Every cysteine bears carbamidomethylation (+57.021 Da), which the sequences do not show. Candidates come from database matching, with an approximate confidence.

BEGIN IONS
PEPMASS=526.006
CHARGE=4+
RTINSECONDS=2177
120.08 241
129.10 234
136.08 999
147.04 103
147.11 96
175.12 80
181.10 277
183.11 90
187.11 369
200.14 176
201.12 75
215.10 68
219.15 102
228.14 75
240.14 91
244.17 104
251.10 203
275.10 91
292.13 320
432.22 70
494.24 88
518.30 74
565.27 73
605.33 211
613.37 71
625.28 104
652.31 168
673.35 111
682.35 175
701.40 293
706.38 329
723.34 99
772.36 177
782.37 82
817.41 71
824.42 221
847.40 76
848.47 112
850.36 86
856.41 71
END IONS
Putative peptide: YQVFM[Oxidation]LHSNMQTSDQKK (85%); else YQVFMLHSNM[Oxidation]QTSDQKK (5%)
PTMs: oxidation on M5
Molecular formula: C90H141N25O29S2
Share of listed intensity explained: 51%
Cleavages seen: 7 of 16
Taxon: Homo sapiens
Order taken from the database: Y1-Q2, V3-F4, M5-L6, H7-Q11, D14-K16
Peak labels (best match):
- 136.08: immonium Y
- 706.38: y6
- 292.13: b2
- 120.08: immonium F
- 129.10: y1-18
- 605.33: y5
- 200.14: QV-28 internal
- 652.31: y11^2
- 625.28: b10-18^2
- 147.11: y1
- 275.10: b2-17
- 782.37: y13^2
- 847.40: y14-17^2
- 228.14: QV internal
- 518.30: y4
- 817.41: y7-17

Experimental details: This one is from Homo sapiens. Protease for the digest: trypsin. Ions fragmented via HCD.